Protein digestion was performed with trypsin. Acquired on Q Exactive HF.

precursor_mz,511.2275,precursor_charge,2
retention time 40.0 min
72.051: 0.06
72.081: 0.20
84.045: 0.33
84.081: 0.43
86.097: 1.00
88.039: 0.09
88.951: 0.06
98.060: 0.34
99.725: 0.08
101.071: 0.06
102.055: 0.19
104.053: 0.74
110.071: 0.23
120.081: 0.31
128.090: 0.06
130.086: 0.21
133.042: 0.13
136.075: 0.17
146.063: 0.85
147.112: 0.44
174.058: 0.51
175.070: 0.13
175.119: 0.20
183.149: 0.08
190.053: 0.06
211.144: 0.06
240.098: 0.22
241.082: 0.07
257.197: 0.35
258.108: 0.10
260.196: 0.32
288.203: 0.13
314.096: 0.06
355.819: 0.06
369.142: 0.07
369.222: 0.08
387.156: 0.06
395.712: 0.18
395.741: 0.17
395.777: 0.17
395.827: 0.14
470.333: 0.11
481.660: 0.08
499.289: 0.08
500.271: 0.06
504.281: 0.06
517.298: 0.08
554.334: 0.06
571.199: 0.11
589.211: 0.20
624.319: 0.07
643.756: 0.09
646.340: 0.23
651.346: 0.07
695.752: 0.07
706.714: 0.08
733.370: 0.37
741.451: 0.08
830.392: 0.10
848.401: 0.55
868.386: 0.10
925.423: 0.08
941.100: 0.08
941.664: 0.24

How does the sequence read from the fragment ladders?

The precursor has m/z 511.2275 and charge 2+, which gives a neutral mass of 1020.440 Da.

Series: y; read from: C-terminus; start: water plus a proton (19.018):
y1 147.112: +128.094 = K
y2 260.196: +113.084 = L/I
y4 517.298: +257.102 = a gap that may be A + W, or C(+57.02) + P, or E + Q (this step gives no order)
y5 646.340: +129.042 = E
y6 733.370: +87.030 = S
y7 848.401: +115.031 = D
Subtract the last y ion from the whole peptide (MH+): 173.05 = M with the terminal +42.01

What the steps support is [+42.0106]-MDSE<257.102>LK; they leave the rest open. Any L could be I.

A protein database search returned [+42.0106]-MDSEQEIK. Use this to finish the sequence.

Gap 257.102 -> QE (257.101)
Peptide mass: 1020.443 Da (calculated).

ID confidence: 99%
Peak annotations: [(147.112, "y1"), (260.196, "y2"), (517.298, "y4"), (646.340, "y5"), (733.370, "y6"), (848.401, "y7"), (174.058, "b1"), (130.086, "y1-NH3"), (499.289, "y4-H2O"), (500.271, "y4-NH3"), (830.392, "y7-H2O"), (146.063, "a1"), (240.098, "internal EQ-H2O"), (258.108, "internal EQ"), (84.045, "E-H2O immonium"), (84.081, "K-NH3 immonium"), (86.097, "L/I immonium"), (88.039, "D immonium"), (101.071, "Q immonium"), (102.055, "E immonium"), (104.053, "M immonium")]